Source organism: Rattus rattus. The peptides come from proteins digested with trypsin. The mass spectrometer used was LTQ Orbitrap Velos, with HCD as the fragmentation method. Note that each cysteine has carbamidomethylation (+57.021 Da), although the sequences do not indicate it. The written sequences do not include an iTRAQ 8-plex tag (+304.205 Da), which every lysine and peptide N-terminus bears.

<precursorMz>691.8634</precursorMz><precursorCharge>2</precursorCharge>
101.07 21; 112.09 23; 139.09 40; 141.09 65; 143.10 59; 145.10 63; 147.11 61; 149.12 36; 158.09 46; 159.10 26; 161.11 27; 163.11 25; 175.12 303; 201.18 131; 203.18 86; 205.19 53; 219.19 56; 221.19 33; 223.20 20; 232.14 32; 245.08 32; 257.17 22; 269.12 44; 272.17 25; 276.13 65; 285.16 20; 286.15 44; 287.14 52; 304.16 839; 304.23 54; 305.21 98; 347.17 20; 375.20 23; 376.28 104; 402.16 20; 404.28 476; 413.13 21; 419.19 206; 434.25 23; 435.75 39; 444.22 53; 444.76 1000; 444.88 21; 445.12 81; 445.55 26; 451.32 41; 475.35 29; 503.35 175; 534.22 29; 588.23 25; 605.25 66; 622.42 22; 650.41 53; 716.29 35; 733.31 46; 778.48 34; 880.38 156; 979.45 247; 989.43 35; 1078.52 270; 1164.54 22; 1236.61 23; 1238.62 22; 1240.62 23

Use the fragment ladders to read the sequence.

Taking the precursor at m/z 691.8634 with its charge of 2+, we get a neutral mass of 1381.712 Da.

y ladder, read from the C-terminal end, beginning with water plus a proton (19.018):
y1 175.12: +156.10 = R
y2 304.16: +129.04 = E
y3 419.19: +115.03 = D
y4 534.22: +115.03 = D
y5 605.25: +71.03 = A
y6 733.31: +128.06 = Q
y7 880.38: +147.07 = F
y8 979.45: +99.07 = V
The whole peptide (MH+) lies 403.27 above the last y ion, matching V with the terminal +304.21

Here is the b series, read from the N-terminus and starting from a proton (1.007):
b1 404.28: +403.27 = V with the terminal +304.21
b2 503.35: +99.07 = V
b3 650.41: +147.06 = F
b4 778.48: +128.07 = Q

We match the spectrum to VVFQADDER, calculated mass 1381.714 Da.

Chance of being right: 99%
Fragment matches: 175.12 y1 | 304.16 y2 | 419.19 y3 | 534.22 y4 | 605.25 y5 | 733.31 y6 | 880.38 y7 | 979.45 y8 | 404.28 b1 | 503.35 b2 | 650.41 b3 | 778.48 b4 | 158.09 y1-NH3 | 286.15 y2-H2O | 287.14 y2-NH3 | 402.16 y3-NH3 | 588.23 y5-NH3 | 716.29 y6-NH3 | 376.28 a1 | 475.35 a2 | 622.42 a3 | 245.08 DE internal | 276.13 FQ internal | 347.17 FQA internal | 375.20 VFQ internal | 101.07 Q immonium | 112.09 R-NH3 immonium | 305.21 tag ion